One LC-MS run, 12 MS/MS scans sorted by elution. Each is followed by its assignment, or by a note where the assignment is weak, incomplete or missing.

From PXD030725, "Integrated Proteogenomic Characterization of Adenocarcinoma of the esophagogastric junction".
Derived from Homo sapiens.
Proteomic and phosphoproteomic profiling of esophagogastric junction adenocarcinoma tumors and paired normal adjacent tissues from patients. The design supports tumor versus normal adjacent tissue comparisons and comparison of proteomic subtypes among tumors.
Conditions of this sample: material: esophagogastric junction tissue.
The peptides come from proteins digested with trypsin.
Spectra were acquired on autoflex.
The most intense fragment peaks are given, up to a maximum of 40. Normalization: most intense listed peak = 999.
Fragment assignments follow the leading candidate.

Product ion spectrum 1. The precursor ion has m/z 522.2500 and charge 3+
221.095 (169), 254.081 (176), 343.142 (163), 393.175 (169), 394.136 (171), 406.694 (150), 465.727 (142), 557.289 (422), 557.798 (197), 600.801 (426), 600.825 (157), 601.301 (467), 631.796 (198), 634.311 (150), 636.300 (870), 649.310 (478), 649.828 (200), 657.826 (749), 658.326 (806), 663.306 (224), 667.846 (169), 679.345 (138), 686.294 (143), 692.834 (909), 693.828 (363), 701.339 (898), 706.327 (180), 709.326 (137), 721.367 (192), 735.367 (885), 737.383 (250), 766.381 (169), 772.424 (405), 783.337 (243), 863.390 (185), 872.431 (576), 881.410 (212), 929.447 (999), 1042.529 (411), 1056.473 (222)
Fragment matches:
406.694: b8-H2O²⁺
557.289: y10²⁺
600.801: y11²⁺
601.301: y11²⁺ M+1
636.300: b6
649.310: y12-NH3²⁺
657.826: y12²⁺
658.326: y12²⁺ M+1
692.834: y13-NH3²⁺
701.339: y13²⁺
735.367: y6
872.431: y7
929.447: b9
1042.529: y9
Best hit: YSNSALGHVN(deam)C(cam)TIK [probable]
Backbone bonds with an ion: 9 of 13
Measured neutral mass: 1563.728 Da
Residues the ladder does not order: N10-K14

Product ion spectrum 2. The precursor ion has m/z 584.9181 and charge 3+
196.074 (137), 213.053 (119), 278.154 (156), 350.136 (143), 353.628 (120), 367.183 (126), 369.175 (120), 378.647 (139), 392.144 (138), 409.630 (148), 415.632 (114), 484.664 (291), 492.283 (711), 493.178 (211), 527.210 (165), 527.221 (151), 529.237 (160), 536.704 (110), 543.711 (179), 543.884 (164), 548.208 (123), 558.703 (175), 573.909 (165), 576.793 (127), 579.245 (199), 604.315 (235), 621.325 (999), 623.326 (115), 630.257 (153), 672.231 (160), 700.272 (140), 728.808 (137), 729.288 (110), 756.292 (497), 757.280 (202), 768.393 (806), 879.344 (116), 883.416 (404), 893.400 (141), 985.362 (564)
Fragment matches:
350.136: b7²⁺
378.647: b8²⁺
392.144: internal DFE
484.664: b10-NH3²⁺
492.283: y4
493.178: b10²⁺
527.221: b5
579.245: precursor-NH3³⁺
621.325: y5
756.292: b8
768.393: y6
883.416: y7
985.362: b10
Best hit: SQHSSGN(deam)GNDFEMITK [favoured]
Measured neutral mass: 1751.732 Da

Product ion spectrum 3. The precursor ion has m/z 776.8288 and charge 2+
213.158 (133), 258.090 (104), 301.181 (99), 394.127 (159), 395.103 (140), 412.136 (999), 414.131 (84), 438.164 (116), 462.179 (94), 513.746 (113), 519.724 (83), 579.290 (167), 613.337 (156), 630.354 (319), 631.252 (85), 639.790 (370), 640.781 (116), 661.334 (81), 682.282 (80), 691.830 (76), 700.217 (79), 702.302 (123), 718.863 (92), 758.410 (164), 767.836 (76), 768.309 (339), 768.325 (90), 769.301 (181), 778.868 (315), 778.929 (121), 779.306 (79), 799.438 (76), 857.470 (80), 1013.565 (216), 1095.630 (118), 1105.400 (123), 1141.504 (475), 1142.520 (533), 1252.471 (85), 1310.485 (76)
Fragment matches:
301.181: y3
394.127: b3-H2O
395.103: b3-NH3
412.136: b3
579.290: y5
639.790: y11²⁺
767.836: precursor-H2O²⁺
768.309: precursor-NH3²⁺
1105.400: b9
1141.504: y10
1252.471: b10
Best hit: C(cam)NHPC(cam)YAAMFGPK [probable]
Backbone bonds with an ion: 5 of 12
Measured neutral mass: 1551.643 Da
Residues the ladder does not order: C1-N2, P4-A8, G11-K13

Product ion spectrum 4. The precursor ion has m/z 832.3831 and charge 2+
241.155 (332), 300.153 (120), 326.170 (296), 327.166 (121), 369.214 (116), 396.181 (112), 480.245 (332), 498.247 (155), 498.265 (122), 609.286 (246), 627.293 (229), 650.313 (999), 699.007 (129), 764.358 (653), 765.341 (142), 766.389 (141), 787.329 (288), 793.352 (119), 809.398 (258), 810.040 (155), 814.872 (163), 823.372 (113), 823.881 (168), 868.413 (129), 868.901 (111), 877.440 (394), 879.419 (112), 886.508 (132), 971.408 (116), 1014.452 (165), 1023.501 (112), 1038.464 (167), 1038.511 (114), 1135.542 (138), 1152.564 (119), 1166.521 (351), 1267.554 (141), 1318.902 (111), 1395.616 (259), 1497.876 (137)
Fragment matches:
241.155: a2
326.170: b3
480.245: b5-H2O
498.247: b5
609.286: b6-H2O
627.293: b6
650.313: y5
764.358: y6
787.329: b7
823.372: precursor-H2O²⁺
823.881: precursor-NH3²⁺
877.440: y7
1014.452: b9
1166.521: y9
1267.554: y10
1395.616: y12
Best hit: (+26)-ELGATEC(cam)INPQDYK [probable]
Backbone bonds with an ion: 8 of 13
Measured neutral mass: 1662.752 Da
Residues the ladder does not order: E1-L2, P10-K14

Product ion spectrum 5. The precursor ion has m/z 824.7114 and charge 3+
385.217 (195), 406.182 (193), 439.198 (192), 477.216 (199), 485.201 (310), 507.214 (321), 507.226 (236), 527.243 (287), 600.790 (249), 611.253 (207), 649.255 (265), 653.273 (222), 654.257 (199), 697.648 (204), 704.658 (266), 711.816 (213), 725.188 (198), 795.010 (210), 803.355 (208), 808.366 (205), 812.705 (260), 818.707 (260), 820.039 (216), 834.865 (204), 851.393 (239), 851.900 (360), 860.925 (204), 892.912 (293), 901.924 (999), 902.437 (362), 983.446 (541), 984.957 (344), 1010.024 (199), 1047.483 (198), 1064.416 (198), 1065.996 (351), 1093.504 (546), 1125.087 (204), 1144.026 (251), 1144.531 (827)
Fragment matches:
485.201: internal TGYY
507.214: b5
527.243: internal YYTV
711.816: y13-NH3²⁺
818.707: precursor-H2O³⁺
851.393: y15²⁺
851.900: y15²⁺ M+1
892.912: y16-H2O²⁺
901.924: y16²⁺
983.446: y17²⁺
1093.504: y19²⁺
1144.026: y20²⁺
Best hit: NATGYYTVYGEEALHADHFSAR [uncertain]
Measured neutral mass: 2471.112 Da

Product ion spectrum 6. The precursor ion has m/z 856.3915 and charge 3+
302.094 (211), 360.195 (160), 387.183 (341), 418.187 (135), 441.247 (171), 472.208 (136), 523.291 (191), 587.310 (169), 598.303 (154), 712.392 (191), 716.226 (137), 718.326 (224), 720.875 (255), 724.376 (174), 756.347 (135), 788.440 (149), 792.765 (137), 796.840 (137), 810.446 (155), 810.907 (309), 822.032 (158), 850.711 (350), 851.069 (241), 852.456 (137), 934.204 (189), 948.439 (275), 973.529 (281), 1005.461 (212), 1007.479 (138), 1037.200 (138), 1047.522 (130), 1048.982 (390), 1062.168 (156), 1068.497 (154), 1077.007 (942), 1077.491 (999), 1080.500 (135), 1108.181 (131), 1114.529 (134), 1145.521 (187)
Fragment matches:
302.094: b3
360.195: y3
441.247: y8²⁺
472.208: b5
598.303: y5
810.446: y7
810.907: y14²⁺
850.711: precursor-NH3³⁺
1068.497: y19-NH3²⁺
1077.007: y19²⁺
Best hit: ADDIGSNNC(cam)GYYDLQAVLTHQGR [favoured]
Measured neutral mass: 2566.153 Da

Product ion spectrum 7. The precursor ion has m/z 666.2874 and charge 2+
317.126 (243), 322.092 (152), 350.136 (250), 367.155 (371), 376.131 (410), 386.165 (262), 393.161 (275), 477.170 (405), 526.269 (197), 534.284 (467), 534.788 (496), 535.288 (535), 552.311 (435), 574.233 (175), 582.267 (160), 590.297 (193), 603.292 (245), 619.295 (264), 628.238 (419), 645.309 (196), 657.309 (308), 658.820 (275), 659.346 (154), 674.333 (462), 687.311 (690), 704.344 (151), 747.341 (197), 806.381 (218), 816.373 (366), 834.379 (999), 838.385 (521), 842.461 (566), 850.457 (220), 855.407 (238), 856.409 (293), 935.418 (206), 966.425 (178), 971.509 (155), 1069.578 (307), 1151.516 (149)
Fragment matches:
317.126: internal MNA
350.136: y3-NH3
367.155: y3
376.131: b3
393.161: internal FMN
477.170: b4
574.233: b5
603.292: internal PLFMN
628.238: y5-NH3
674.333: internal PLFMNA
687.311: b6
806.381: a7
816.373: b7-H2O
834.379: b7
838.385: y7-NH3
855.407: y7
Best hit: SQC(cam)TPLFMNAY [secure]
Backbone bonds with an ion: 6 of 10
Measured neutral mass: 1330.560 Da
Residues the ladder does not order: S1-C3, N9-Y11

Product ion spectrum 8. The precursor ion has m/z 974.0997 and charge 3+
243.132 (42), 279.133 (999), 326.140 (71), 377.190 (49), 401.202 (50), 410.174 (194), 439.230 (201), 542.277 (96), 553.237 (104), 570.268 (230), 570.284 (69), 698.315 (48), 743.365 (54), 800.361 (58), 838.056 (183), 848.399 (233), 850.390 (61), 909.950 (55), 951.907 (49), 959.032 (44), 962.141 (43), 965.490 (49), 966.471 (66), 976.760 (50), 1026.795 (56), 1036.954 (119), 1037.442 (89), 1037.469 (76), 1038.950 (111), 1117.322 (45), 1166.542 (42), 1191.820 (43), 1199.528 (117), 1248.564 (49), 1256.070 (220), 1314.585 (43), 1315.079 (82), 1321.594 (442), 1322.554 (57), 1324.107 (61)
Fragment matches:
279.133: y2
410.174: y3
439.230: internal IPNN
570.268: internal PNNLM
848.399: y7
951.907: b18²⁺
1036.954: b20²⁺
1199.528: b23²⁺
1248.564: y24²⁺
1256.070: b24²⁺
1321.594: b25²⁺
Best hit: YFNPTGAHASGC(cam)IGEDPQGIPNNLMPY [uncertain]
Measured neutral mass: 2919.277 Da

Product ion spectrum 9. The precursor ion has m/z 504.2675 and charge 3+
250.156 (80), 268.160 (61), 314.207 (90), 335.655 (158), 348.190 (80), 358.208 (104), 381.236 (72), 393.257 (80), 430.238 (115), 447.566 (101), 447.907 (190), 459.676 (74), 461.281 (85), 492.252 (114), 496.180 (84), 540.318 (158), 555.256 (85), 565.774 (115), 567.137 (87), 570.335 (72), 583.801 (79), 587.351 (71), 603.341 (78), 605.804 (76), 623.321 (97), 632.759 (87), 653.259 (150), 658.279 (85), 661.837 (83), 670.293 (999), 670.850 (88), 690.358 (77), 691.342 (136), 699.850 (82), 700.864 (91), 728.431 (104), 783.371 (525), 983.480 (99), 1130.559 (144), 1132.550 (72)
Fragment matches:
250.156: b3-H2O
314.207: internal SLL
335.655: y5²⁺
348.190: internal LFS
358.208: internal PLF
447.566: y11³⁺
492.252: y8²⁺
496.180: internal N(deam)ENH
555.256: y4
565.774: y9²⁺
653.259: y5-NH3
661.837: y11-H2O²⁺
670.293: y5
670.850: y11²⁺
690.358: y12-H2O²⁺
728.431: b7
783.371: y6
983.480: y8
1130.559: y9
Best hit: LGPLFSLLN(deam)ENHR [probable]; or LGPLFSLLNEN(deam)HR [outside chance]
The peaks do not settle the modification site.
Backbone bonds with an ion: 6 of 12
Measured neutral mass: 1509.781 Da
Residues the ladder does not order: L1-G2, P3-L4, S6-L7, E10-R13

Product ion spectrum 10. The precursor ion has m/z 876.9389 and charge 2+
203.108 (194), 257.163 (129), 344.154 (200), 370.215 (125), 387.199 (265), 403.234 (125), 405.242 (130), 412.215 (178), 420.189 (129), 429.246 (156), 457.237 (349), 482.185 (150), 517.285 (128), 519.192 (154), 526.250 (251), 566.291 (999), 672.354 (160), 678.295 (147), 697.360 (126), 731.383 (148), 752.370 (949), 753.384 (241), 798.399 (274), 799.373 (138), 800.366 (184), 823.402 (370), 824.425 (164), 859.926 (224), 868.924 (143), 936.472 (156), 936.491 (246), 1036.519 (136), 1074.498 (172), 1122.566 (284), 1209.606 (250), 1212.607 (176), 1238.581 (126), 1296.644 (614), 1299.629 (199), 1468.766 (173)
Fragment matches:
344.154: b4
387.199: internal SWL
403.234: y3
420.189: internal YQQ
429.246: a5
457.237: b5
566.291: y4
752.370: y5
799.373: b8-H2O
800.366: b8-NH3
823.402: y6
936.491: y7
1122.566: y8
1209.606: y9
1296.644: y10
Best hit: ASQGISSWLAWYQQK [secure]
Backbone bonds with an ion: 9 of 14
Measured neutral mass: 1751.863 Da
Residues the ladder does not order: A1-G4, Q13-K15

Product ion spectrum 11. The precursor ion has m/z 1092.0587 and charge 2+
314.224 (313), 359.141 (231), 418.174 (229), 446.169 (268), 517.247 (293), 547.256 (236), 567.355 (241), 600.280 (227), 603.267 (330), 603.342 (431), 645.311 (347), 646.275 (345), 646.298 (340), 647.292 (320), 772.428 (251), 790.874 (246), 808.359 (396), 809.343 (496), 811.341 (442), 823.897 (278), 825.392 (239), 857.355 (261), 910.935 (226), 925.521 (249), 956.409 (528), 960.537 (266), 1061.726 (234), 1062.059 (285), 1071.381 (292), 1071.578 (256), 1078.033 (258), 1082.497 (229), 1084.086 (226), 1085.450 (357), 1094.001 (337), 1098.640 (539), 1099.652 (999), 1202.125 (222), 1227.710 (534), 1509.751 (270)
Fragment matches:
418.174: internal SQMA
517.247: b5
603.342: y7
646.275: b6
809.343: b7
956.409: b8
1085.450: b9
1098.640: y12
Best hit: VSQMAQ(deam)YFEPLTLAAVGAASK [uncertain]; or VSQ(deam)MAQYFEPLTLAAVGAASK [outside chance]
The peaks do not settle the modification site.
Measured neutral mass: 2182.103 Da

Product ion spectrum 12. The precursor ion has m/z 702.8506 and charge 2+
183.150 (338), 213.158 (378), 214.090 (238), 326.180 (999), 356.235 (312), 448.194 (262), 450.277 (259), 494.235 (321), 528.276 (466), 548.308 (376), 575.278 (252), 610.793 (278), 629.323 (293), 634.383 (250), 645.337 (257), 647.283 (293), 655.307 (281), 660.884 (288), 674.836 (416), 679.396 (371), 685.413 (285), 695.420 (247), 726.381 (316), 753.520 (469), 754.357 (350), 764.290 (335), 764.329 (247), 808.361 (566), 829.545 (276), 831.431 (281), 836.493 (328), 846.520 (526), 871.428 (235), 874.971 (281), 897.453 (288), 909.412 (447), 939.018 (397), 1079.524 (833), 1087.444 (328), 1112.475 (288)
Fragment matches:
326.180: b2
726.381: b6
808.361: y6
909.412: y7
1079.524: y9
Best hit: (+26)-LWGLTEMFPER [outside chance]
Measured neutral mass: 1403.687 Da